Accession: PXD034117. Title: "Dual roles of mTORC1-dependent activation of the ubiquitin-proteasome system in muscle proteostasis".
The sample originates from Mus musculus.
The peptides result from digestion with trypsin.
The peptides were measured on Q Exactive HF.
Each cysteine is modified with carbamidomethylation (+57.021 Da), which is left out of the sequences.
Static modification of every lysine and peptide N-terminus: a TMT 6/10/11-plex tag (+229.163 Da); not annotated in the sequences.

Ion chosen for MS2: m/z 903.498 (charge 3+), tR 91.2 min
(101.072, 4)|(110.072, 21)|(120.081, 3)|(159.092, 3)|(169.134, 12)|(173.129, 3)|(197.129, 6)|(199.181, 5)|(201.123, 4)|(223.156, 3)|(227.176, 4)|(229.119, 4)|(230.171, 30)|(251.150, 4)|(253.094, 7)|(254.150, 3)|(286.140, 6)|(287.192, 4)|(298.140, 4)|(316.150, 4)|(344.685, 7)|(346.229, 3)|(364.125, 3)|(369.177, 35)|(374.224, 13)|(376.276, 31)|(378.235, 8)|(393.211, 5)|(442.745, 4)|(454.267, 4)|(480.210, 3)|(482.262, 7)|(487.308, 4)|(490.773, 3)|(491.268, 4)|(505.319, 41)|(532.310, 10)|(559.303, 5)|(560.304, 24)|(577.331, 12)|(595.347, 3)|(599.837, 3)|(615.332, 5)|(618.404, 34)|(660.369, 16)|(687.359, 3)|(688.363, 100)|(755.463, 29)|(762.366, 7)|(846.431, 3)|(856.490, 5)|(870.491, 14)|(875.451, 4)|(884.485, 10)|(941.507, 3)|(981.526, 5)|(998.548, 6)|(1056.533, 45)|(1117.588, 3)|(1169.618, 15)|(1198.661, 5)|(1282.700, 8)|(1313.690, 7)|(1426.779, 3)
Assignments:
- 688.363: b4
- 1056.533: b8
- 505.319: y2
- 369.177: int PVGD
- 618.404: y3
- 376.276: y1
- 230.171: intact tag
- 755.463: y4
- 560.304: b3
- 110.072: imm. H
- 660.369: a4
- 1169.618: b9
- 870.491: y5
- 374.224: b2
- 169.134: int PV-CO
- 532.310: a3
- 884.485: b6
- 378.235: y4^2
- 1282.700: b10
- 482.262: int PVGDL
- 253.094: int DH
- 1313.690: y9
- 998.548: y6
- 286.140: int GDL
- 197.129: int PV
- 981.526: y6-NH3
- 856.490: a6
- 1198.661: y8
- 199.181: int LL-CO
- 229.119: int DL
- 287.192: b1
- 101.072: imm. Q
- 227.176: int LL
- 201.123: int SL
- 251.150: int HL
- 316.150: int IDS
- 298.140: int IDS-H2O
- 491.268: y6-NH3^2
- 487.308: y2-H2O
- 599.837: y8^2
- 346.229: a2
- 223.156: int HL-CO
- 254.150: int PVG
- 159.092: imm. W
- 595.347: int PVGDLL
- 941.507: b7
- 1426.779: y10
- 490.773: y6-H2O^2
- 173.129: int SL-CO
Leading candidate: GSWQPVGDLLIDSLQDHLEK
How sure: 99%
Runners-up: none
Elemental formula: C116[13C]8H196N28[15N]2O37; Theoretical neutral mass: 2707.4587 Da; Share of listed intensity explained: 90%; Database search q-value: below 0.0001; Source protein: Dystrophin (Dmd, P11531); Protein positions: 2951-2970; Organism: Mus musculus; Precursor neutral mass: 2707.472 Da